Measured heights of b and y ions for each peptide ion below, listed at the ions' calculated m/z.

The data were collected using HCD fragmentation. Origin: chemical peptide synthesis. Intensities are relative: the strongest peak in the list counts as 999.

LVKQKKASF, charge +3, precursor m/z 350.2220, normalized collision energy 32
Peak: 166.086 / 869 = y(1)
Peak: 253.118 / 444 = y(2)
Peak: 418.753 / 999 = y(7)^2+
Peak: 452.250 / 598 = y(4)
Peak: 468.287 / 528 = y(8)^2+
Peak: 580.345 / 583 = y(5)
Peak: 708.404 / 407 = y(6)
Peak: 836.499 / 142 = y(7)

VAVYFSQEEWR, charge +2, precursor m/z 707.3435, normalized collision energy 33
Peak: 171.113 / 999 = b(2)
Peak: 175.119 / 486 = y(1)
Peak: 270.181 / 424 = b(3)
Peak: 361.198 / 272 = y(2)
Peak: 490.241 / 129 = y(3)
Peak: 619.283 / 151 = y(4)
Peak: 747.342 / 143 = y(5)
Peak: 834.374 / 660 = y(6)
Peak: 981.442 / 821 = y(7)
Peak: 1144.506 / 665 = y(8)
Peak: 1243.574 / 184 = y(9)
Peak: 1314.611 / 87 = y(10)

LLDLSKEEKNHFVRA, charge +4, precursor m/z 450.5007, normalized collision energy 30
Peak: 227.175 / 72 = b(2)
Peak: 315.180 / 93 = y(5)^2+
Peak: 342.202 / 75 = b(3)
Peak: 345.224 / 82 = y(3)
Peak: 372.201 / 53 = y(6)^2+
Peak: 419.895 / 38 = y(10)^3+
Peak: 436.248 / 37 = y(7)^2+
Peak: 448.905 / 140 = y(11)^3+
Peak: 486.600 / 256 = y(12)^3+
Peak: 492.293 / 176 = y(4)
Peak: 500.770 / 54 = y(8)^2+
Peak: 524.943 / 999 = y(13)^3+
Peak: 562.637 / 815 = y(14)^3+
Peak: 565.291 / 116 = y(9)^2+
Peak: 629.339 / 272 = y(10)^2+
Peak: 629.352 / 272 = y(5)
Peak: 672.855 / 494 = y(11)^2+
Peak: 729.397 / 145 = y(12)^2+
Peak: 743.395 / 52 = y(6)
Peak: 786.910 / 156 = y(13)^2+
Peak: 1129.575 / 37 = y(9)

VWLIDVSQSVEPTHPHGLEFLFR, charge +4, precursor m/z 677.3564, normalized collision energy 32
Peak: 175.119 / 86 = y(1)
Peak: 286.155 / 844 = b(2)
Peak: 322.187 / 28 = y(2)
Peak: 399.239 / 278 = b(3)
Peak: 435.271 / 14 = y(3)
Peak: 484.258 / 86 = y(12)^3+
Peak: 509.777 / 62 = y(8)^2+
Peak: 512.323 / 54 = b(4)
Peak: 558.303 / 134 = y(9)^2+
Peak: 582.340 / 102 = y(4)
Peak: 626.833 / 103 = y(10)^2+
Peak: 627.350 / 269 = b(5)
Peak: 677.357 / 287 = y(11)^2+
Peak: 711.382 / 49 = y(5)
Peak: 725.883 / 999 = y(12)^2+
Peak: 732.367 / 13 = y(19)^3+
Peak: 770.062 / 12 = y(20)^3+
Peak: 790.404 / 310 = y(13)^2+
Peak: 813.451 / 18 = b(7)
Peak: 824.466 / 41 = y(6)
Peak: 839.939 / 257 = y(14)^2+
Peak: 844.936 / 11 = b(15)^2+
Peak: 881.488 / 139 = y(7)
Peak: 883.455 / 756 = y(15)^2+
Peak: 947.484 / 122 = y(16)^2+
Peak: 991.000 / 354 = y(17)^2+
Peak: 1018.547 / 75 = y(8)
Peak: 1028.541 / 18 = b(9)
Peak: 1040.534 / 76 = y(18)^2+
Peak: 1098.048 / 179 = y(19)^2+
Peak: 1115.600 / 716 = y(9)
Peak: 1154.590 / 36 = y(20)^2+
Peak: 1252.659 / 19 = y(10)
Peak: 1353.705 / 16 = b(12)
Peak: 1353.706 / 16 = y(11)
Peak: 1450.759 / 81 = y(12)
Peak: 1579.802 / 15 = y(13)